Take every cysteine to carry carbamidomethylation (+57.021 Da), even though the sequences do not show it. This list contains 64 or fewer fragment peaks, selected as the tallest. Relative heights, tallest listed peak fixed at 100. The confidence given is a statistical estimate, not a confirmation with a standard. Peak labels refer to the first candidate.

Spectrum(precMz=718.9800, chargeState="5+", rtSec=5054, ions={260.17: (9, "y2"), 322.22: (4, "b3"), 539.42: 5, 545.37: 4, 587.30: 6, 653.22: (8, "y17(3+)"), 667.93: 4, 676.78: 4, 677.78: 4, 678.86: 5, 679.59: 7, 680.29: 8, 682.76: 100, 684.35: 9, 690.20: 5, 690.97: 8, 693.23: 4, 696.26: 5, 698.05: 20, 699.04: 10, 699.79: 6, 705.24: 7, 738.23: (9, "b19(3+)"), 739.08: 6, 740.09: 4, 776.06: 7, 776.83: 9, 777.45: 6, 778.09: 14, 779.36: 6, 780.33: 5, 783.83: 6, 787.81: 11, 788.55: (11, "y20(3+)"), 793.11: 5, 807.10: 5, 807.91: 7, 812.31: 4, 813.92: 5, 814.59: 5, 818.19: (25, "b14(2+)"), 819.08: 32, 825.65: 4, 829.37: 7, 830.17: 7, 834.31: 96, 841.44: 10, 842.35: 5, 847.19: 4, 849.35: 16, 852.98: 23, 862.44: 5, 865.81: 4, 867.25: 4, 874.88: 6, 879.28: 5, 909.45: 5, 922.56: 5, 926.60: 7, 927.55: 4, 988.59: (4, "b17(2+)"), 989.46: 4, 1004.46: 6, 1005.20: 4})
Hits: {"ALHYGRECANGYLELLDHVLLTLQKPNPDLK": "98%"}
Modifications: only the fixed ones
Molecular formula: C161H256N44O47S
Precursor mass error: -2.2 ppm
Share of listed intensity explained: 11%
Cleavages seen: 6 of 30
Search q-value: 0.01
Order taken from the database: A1-H3, Y4-G11, Y12-E14, L15-D17, H18-V19, L20-D29, L30-K31

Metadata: The protein sample was treated with trypsin for digestion. Peptide fragmentation: CID. Fragment m/z values are accurate only to about 0.5.